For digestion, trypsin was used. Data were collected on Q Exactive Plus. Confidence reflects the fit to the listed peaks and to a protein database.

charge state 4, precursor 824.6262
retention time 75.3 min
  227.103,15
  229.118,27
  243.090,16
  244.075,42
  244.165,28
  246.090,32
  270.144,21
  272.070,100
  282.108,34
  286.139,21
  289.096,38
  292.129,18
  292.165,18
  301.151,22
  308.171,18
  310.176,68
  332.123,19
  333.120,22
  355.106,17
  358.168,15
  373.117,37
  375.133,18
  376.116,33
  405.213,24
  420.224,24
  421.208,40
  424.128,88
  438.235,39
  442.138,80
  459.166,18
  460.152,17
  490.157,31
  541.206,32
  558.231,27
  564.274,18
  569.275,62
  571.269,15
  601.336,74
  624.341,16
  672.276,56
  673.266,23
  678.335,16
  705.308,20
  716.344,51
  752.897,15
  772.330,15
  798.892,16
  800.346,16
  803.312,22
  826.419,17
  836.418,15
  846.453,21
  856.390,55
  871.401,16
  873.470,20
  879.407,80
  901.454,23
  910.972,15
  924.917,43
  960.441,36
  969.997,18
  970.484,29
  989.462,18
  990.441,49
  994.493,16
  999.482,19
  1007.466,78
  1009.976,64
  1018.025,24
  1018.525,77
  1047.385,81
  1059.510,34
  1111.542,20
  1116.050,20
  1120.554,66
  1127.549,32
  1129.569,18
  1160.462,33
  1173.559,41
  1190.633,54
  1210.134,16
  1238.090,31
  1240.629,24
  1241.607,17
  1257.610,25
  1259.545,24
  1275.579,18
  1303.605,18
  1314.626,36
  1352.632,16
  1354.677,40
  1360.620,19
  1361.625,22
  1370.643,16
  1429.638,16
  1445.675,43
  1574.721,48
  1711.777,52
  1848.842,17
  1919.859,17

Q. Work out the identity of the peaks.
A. 310.176 is y_2; 438.235 is y_3; 569.275 is y_4; 716.344 is y_5; 879.407 is y_6; 1007.466 is y_7; 1120.554 is y_8; 1257.610 is y_9; 1314.626 is y_10; 1445.675 is y_11; 1574.721 is y_12; 1711.777 is y_13; 856.390 is y_13 2+; 571.269 is y_13 3+; 1848.842 is y_14; 924.917 is y_14 2+; 1919.859 is y_15; 960.441 is y_15 2+; 1009.976 is y_16 2+; 1059.510 is y_17 2+; 1116.050 is y_18 2+; 1173.559 is y_19 2+; 1238.090 is y_20 2+; 1303.605 is y_21 2+; 1360.620 is y_22 2+; 289.096 is b_2; 1429.638 is b_24 2+; 292.165 is y_2-H2O; 420.224 is y_3-H2O; 421.208 is y_3-NH3; 990.441 is y_7-NH3; 272.070 is b_2-NH3; 373.117 is b_3-NH3; 459.166 is b_4-H2O; 460.152 is b_4-NH3; 558.231 is b_5-H2O; 672.276 is b_6-H2O; 673.266 is b_6-NH3; 803.312 is b_7-H2O; 1047.385 is b_9-H2O; 1160.462 is b_10-H2O; 1259.545 is b_11-H2O; 229.118 is int(DL); 246.090 is int(NM); 292.129 is int(QY); 301.151 is int(SVN); 308.171 is int(VAH); 375.133 is int(NME); 376.116 is int(MED); 405.213 is int(IQY); 490.157 is int(NMED)

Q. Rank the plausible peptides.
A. QC(+57.02)TSVNMEDLVVAHHEMGHIQYFMQYK, 0.99